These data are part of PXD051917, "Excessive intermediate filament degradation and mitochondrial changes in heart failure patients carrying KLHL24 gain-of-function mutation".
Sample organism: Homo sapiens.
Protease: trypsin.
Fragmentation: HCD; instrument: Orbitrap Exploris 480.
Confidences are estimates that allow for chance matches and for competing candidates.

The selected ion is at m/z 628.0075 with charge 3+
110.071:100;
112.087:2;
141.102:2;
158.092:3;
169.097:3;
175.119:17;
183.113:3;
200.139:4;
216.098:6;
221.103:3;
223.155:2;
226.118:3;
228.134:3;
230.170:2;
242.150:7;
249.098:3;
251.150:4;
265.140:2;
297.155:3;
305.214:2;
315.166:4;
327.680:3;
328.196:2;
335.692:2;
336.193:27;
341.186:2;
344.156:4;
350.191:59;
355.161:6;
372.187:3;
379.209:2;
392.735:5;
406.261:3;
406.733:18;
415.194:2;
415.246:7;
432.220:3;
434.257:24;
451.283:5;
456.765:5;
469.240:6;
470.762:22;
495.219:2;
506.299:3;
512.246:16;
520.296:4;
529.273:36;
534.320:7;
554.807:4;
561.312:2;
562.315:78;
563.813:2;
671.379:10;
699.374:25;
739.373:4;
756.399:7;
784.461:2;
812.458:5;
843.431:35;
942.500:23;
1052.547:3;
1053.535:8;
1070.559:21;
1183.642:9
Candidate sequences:
1. [+304.2071]-EQHLQVSQVPAGER [99%]
Elemental formula: C74[13C]7H133N23[15N]2O26; Theoretical neutral mass: 1881.0029 Da; Cleavages seen: 10 of 13; Protein match: Xin actin-binding repeat-containing protein 1 (XIRP1, Q702N8); Protein positions: 643-656; Species: Homo sapiens; Neutral mass: 1881.001 Da
Interpreted peaks:
110.071:100 "H immonium";
112.087:2 "R-NH3 immonium";
141.102:2 "internal PA-CO";
158.092:3 "y1-NH3";
169.097:3 "internal PA";
175.119:17 "y1";
183.113:3 "none";
200.139:4 "internal QV-CO";
216.098:6 "internal SQ";
221.103:3 "none";
223.155:2 "internal HL-CO";
226.118:3 "internal PAG";
228.134:3 "internal QV";
230.170:2 "none";
242.150:7 "internal LQ";
249.098:3 "none";
251.150:4 "internal HL";
265.140:2 "y5++";
297.155:3 "internal QVS-H2O";
305.214:2 "cleaved tag";
315.166:4 "internal QVS";
327.680:3 "none";
328.196:2 "none";
335.692:2 "none";
336.193:27 "none";
341.186:2 "b3-H2O++";
344.156:4 "y3-NH3";
350.191:59 "b3++";
355.161:6 "internal PAGE";
372.187:3 "none";
379.209:2 "internal QHL";
392.735:5 "none";
406.261:3 "a1";
406.733:18 "b4++";
415.194:2 "y4-NH3";
415.246:7 "none";
432.220:3 "y4";
434.257:24 "b1";
451.283:5 "none";
456.765:5 "none";
469.240:6 "none";
470.762:22 "b5++";
495.219:2 "none";
506.299:3 "none";
512.246:16 "y5-NH3";
520.296:4 "b6++";
529.273:36 "y5";
534.320:7 "a2";
554.807:4 "b7-H2O++";
561.312:2 "none";
562.315:78 "b2";
563.813:2 "b7++";
671.379:10 "a3";
699.374:25 "b3";
739.373:4 "y7-NH3";
756.399:7 "y7";
784.461:2 "a4";
812.458:5 "b4";
843.431:35 "y8";
942.500:23 "y9";
1052.547:3 "y10-H2O";
1053.535:8 "y10-NH3";
1070.559:21 "y10";
1183.642:9 "y11"